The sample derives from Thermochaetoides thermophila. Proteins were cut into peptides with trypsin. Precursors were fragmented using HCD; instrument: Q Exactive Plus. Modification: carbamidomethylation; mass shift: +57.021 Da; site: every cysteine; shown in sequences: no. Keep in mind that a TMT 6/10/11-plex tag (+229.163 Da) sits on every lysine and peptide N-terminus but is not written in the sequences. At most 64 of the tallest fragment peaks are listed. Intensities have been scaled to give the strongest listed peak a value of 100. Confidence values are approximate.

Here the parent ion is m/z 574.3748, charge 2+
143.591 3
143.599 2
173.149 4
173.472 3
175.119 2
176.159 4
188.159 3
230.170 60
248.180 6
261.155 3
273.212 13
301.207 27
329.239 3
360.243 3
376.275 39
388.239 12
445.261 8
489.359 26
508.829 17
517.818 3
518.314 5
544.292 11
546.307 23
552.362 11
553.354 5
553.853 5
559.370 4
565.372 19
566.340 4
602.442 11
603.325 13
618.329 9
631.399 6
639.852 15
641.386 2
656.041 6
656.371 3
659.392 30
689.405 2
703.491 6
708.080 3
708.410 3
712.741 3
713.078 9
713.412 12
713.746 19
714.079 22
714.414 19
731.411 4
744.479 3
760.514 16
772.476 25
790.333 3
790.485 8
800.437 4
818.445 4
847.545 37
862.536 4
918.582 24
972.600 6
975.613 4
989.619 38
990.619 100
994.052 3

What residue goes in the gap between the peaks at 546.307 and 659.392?
It works out to 113.085, which fits leucine or isoleucine (L/I) (residue mass 113.084).

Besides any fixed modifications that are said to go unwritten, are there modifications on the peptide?
No, there is none to report.

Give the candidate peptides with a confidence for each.
ASGTILK (0.99)

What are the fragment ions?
{"376.28": "y1", "489.36": "y2", "602.44": "y3", "703.49": "y4", "760.51": "y5", "847.55": "y6", "301.21": "b1", "388.24": "b2", "445.26": "b3", "546.31": "b4", "659.39": "b5", "772.48": "b6", "641.39": "b5-H2O", "273.21": "a1", "360.24": "a2", "518.31": "a4", "631.40": "a5", "744.48": "a6", "565.37": "precursor-H2O++", "230.17": "tag ion"}

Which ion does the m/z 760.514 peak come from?
Ion y5 is the peak at m/z 760.514: the last 5 residues (GTILK), charge 1+.